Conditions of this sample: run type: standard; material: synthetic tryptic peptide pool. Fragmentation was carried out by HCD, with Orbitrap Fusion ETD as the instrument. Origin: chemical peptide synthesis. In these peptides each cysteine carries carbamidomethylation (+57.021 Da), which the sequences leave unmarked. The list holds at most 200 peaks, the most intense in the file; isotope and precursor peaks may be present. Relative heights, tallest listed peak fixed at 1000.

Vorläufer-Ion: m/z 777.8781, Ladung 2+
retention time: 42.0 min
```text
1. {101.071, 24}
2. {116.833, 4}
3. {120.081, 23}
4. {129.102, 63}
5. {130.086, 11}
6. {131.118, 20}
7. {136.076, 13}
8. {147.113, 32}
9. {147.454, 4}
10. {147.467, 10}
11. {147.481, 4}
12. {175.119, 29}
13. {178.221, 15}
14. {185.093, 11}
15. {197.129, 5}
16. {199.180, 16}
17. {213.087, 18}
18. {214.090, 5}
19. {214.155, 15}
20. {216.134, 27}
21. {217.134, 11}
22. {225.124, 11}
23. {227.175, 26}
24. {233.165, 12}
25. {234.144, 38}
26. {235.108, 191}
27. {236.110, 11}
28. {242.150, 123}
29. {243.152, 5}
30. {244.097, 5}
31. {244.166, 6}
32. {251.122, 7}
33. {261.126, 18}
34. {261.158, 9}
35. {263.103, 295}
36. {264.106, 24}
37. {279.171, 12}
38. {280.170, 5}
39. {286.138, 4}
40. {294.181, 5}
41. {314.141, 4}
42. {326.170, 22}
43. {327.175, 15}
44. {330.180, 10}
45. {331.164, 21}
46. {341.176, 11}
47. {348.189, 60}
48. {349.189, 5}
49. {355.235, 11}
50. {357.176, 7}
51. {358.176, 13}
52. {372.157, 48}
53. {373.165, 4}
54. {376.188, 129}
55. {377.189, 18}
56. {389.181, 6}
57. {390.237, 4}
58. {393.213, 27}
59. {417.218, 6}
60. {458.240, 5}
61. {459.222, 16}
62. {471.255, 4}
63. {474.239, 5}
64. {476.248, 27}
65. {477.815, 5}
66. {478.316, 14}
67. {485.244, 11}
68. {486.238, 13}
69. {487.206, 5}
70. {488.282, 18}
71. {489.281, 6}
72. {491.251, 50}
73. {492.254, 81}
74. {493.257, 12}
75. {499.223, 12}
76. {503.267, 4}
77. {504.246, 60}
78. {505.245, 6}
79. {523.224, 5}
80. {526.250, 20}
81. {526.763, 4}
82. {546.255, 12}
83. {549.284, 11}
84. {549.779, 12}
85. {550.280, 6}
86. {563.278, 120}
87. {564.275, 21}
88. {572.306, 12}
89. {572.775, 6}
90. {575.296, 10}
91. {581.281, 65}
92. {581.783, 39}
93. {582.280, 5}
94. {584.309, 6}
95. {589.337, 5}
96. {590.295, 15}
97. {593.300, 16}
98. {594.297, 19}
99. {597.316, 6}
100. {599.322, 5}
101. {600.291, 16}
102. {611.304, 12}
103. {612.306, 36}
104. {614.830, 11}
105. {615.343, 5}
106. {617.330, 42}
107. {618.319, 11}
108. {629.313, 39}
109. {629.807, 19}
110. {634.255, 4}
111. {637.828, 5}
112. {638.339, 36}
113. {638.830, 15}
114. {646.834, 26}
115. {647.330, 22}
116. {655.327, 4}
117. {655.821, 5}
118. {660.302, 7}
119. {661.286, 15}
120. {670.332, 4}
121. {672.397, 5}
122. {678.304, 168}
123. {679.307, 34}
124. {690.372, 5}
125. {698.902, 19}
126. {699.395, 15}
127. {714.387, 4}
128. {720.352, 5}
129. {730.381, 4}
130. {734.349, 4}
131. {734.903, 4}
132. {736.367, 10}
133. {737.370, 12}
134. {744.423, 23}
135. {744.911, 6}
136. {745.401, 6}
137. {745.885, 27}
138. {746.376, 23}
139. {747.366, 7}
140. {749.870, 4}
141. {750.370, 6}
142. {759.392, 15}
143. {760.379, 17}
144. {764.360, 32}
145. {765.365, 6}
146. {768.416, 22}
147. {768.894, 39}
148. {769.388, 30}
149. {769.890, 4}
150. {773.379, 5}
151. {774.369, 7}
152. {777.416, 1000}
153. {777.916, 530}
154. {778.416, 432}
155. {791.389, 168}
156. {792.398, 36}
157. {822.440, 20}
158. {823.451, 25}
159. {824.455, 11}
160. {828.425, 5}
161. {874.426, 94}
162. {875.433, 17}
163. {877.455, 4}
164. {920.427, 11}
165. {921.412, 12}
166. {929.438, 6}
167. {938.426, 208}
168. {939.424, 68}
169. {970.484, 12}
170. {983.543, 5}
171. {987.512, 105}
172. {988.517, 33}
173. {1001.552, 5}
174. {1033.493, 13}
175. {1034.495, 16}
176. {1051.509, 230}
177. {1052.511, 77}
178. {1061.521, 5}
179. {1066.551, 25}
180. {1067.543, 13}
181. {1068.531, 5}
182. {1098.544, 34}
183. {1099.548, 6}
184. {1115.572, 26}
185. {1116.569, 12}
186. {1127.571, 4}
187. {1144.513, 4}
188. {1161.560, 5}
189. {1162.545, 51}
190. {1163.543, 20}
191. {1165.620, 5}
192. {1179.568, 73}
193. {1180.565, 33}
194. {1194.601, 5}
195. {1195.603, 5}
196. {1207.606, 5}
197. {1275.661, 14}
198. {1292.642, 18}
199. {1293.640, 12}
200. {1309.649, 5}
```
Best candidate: DFLQLM[Oxidation]IDSQNSK
Confidence in the match: 0.99
Alternative assignments: none
Modified residues: oxidation on M6; Calculated mass: 1553.7396 Da; Intensity explained: 50%; Bond coverage: 11 of 12; Cleavage: one end was not made by the enzyme; Stretches of unproven order: D1-F2
Marked peaks:
147.11,y1 +K
234.14,y2 +S
348.19,y3 +N
476.25,y4 +Q
563.28,y5 +S
678.30,y6 +D
791.39,y7 +I
938.43,y8 +M[Oxidation]
1051.51,y9 +L
1179.57,y10 +Q
590.30,y10^2
1292.64,y11 +L
646.83,y11^2
263.10,b2 +DF
376.19,b3 +L
504.25,b4 +Q
617.33,b5 +L
764.36,b6 +M[Oxidation]
877.46,b7 +I
129.10,y1-H2O
130.09,y1-NH3
216.13,y2-H2O
330.18,y3-H2O
331.16,y3-NH3
458.24,y4-H2O
459.22,y4-NH3
546.26,y5-NH3
660.30,y6-H2O
661.29,y6-NH3
773.38,y7-H2O
774.37,y7-NH3
874.43,y8-CH4SO
920.43,y8-H2O
987.51,y9-CH4SO
1033.49,y9-H2O
1034.50,y9-NH3
1115.57,y10-CH4SO
1161.56,y10-H2O
1162.55,y10-NH3
581.28,y10-H2O^2
614.83,y11-CH4SO^2
637.83,y11-H2O^2
358.18,b3-H2O
486.24,b4-H2O
599.32,b5-H2O
235.11,a2
589.34,a5
736.37,a6
745.89,parent-CH4SO^2
214.16,int. LQ-CO
233.17,int. FL-CO
242.15,int. LQ
261.13,int. LM[Oxidation]
261.16,int. FL
355.24,int. LQL
389.18,int. QLM[Oxidation]
101.07,Q immonium
120.08,F immonium
236.11,a2+i
243.15,int. LQ+i
264.11,b2+i
349.19,y3+i
377.19,b3+i
505.25,b4+i
564.28,y5+i
581.78,y10-H2O^2+i
582.28,y10-H2O^2+2i
647.33,y11^2+i
679.31,y6+i
746.38,parent-CH4SO^2+i
765.37,b6+i
792.40,y7+i
875.43,y8-CH4SO+i
939.42,y8+i
988.52,y9-CH4SO+i
1052.51,y9+i
1116.57,y10-CH4SO+i
1163.54,y10-NH3+i
1180.57,y10+i
1293.64,y11+i